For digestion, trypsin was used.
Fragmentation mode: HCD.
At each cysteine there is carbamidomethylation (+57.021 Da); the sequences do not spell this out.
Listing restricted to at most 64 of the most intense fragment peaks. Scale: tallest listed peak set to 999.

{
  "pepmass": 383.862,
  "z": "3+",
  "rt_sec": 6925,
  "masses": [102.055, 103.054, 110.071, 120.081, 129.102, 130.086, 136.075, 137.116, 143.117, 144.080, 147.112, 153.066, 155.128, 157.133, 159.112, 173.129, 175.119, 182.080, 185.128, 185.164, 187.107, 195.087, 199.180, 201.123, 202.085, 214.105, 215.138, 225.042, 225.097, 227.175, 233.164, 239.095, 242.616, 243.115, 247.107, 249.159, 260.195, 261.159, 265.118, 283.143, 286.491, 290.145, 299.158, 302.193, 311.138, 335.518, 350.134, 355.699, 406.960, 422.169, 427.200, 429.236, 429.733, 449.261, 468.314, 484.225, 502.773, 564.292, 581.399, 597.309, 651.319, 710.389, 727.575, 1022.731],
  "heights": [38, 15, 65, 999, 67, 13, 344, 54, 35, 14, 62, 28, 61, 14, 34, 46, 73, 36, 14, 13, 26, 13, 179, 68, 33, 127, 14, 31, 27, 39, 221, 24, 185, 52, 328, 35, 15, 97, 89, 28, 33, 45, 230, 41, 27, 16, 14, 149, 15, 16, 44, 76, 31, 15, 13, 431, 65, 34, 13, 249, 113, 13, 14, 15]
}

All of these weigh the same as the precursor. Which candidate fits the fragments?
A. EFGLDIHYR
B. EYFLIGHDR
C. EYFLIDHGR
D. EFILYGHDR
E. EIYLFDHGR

The answer is EYFLIGHDR, option B.

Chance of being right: 99%
Ion assignments: y1+ +R = 175.119; y2+ +D = 290.145; y3+ +H = 427.200; y3++ = 214.105; y4+ +G = 484.225; y4++ = 242.616; y5+ +I = 597.309; y5++ = 299.158; y6+ +L = 710.389; y6++ = 355.699; y7++ +F = 429.236; y7+++ = 286.491; b3-H2O+ = 422.169; a1+ = 102.055; a2+ = 265.118; int. GH = 195.087; int. LI-CO = 199.180; int. LI = 227.175; int. FL-CO = 233.164; int. FL = 261.159; int. YF-CO = 283.143; int. YF = 311.138; Imm-H = 110.071; Imm-F = 120.081; Imm-Y = 136.075